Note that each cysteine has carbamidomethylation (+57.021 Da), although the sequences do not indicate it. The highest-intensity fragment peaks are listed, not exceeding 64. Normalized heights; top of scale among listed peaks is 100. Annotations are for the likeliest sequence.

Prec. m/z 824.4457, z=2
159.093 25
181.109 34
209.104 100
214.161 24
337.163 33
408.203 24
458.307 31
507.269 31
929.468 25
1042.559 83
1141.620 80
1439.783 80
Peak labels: {"458.307": "y4", "929.468": "y9", "1042.559": "y10", "1141.620": "y11", "1439.783": "y15", "209.104": "b2", "337.163": "b4", "408.203": "b5", "507.269": "b6", "181.109": "a2"}
Best hit: HAGAAVVLSPDGDIVAR 90%
Modified residues: none | Formula: C71H118N22O23 | Theoretical neutral mass: 1646.8740 Da | Error: +1.7 ppm | Intensity explained: 91% | Precursor neutral mass: 1646.877 Da

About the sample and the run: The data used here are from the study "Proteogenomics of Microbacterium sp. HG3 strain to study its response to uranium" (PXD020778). Organism(s): Microbacterium sp. Sample conditions: strain: HG3. Digestion: trypsin. Instrument | Q Exactive HF.